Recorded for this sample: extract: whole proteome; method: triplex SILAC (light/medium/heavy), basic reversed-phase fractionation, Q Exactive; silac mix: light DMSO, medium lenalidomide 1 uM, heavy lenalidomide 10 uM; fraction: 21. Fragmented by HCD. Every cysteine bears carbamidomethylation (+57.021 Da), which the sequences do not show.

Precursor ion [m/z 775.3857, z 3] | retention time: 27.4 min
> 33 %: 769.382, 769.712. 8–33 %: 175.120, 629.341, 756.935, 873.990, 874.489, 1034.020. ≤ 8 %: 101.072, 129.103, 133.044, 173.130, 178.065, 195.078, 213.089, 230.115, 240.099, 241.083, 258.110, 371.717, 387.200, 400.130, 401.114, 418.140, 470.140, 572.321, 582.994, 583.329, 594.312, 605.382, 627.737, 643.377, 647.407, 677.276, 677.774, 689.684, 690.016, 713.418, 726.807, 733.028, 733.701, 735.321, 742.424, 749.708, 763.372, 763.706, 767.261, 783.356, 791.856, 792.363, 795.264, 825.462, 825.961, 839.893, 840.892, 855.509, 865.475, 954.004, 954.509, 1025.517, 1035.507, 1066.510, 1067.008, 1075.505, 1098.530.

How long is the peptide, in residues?
The peptide is 20 residues long.

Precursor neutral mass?
Mass (neutral) 2323.135 Da, computed as (m/z − 1.00728) × 3.

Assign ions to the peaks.
- 769.712: precursor-17^3
- 769.382: precursor-18^3
- 874.489: y16^2 M+1
- 873.990: y16^2
- 175.120: y1
- 629.341: y6
- 756.935: y14^2
- 1034.020: y18^2
- 855.509: y8
- 742.424: y7
- 954.509: y17^2 M+1
- 258.110: b2
- 726.807: b12-17^2
- 954.004: y17^2
- 133.044: immonium C(cam)
- 418.140: b3
- 401.114: b3-17
- 605.382: y11^2
- 230.115: a2
- 783.356: b13-17^2
- 677.774: b11-17^2 M+1
- 677.276: b11-17^2
- 1067.008: b19-17^2
- 713.418: y13^2
- 689.684: y18^3
- 101.072: a1
- 387.200: y3
- 240.099: b2-18
- 735.321: b12^2
- 792.363: b13^2 M+1
- 627.737: b10-17^2
- 1066.510: b19-18^2
- 241.083: b2-17
- 572.321: y5
- 865.475: y16-17^2
- 795.264: b6-17
- 1025.517: y18-17^2
- 839.893: b14-17^2
- 825.462: y15^2
- 1075.505: b19^2
- 213.089: int. PD
- 371.717: y7^2
- 400.130: b3-18
- 791.856: b13^2

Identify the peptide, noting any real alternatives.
{"QECCPHSTDRVVLIGGKPDR": "99%"}